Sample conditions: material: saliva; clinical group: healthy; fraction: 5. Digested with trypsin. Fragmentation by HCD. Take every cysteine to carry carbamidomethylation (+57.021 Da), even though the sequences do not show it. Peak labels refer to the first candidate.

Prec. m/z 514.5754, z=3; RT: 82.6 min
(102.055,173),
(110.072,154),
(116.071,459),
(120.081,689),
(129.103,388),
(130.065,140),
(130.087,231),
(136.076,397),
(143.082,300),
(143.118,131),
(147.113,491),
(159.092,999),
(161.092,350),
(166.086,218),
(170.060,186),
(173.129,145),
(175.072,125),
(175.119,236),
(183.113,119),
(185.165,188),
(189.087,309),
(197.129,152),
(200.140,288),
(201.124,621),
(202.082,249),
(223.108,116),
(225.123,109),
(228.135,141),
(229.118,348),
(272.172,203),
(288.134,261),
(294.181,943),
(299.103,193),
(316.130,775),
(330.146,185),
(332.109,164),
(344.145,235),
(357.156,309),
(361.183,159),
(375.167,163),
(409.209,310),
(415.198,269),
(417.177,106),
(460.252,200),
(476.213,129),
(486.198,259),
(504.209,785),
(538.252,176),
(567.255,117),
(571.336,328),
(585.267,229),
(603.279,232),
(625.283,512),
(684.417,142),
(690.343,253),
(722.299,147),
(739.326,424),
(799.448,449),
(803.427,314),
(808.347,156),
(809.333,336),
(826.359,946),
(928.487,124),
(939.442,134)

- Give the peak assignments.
  147.113 (y1 +K), 294.181 (y2 +F), 409.209 (y3 +D), 538.252 (y4 +E), 625.283 (y5 +S), 739.326 (y6 +N), 826.359 (y7 +S), 939.442 (y8 +I), 189.087 (b2 +ST), 375.167 (b3 +W), 504.209 (b4 +E), 603.279 (b5 +V), 129.103 (y1-H2O), 130.087 (y1-NH3), 722.299 (y6-NH3), 808.347 (y7-H2O), 809.333 (y7-NH3), 357.156 (b3-H2O), 486.198 (b4-H2O), 585.267 (b5-H2O), 161.092 (a2), 476.213 (a4), 173.129 (internal IS-CO), 183.113 (internal IS-H2O), 201.124 (internal IS), 202.082 (internal SN), 229.118 (internal EV), 288.134 (internal TW), 316.130 (internal WE), 332.109 (internal SED), 415.198 (internal WEV), 417.177 (internal TWE), 102.055 (Imm-E), 120.081 (Imm-F), 159.092 (Imm-W)

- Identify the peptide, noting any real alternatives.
  STWEVISNSEDFK, high

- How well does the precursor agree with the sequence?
  Calculated m/z 514.5755 implies an error of -0.1 ppm.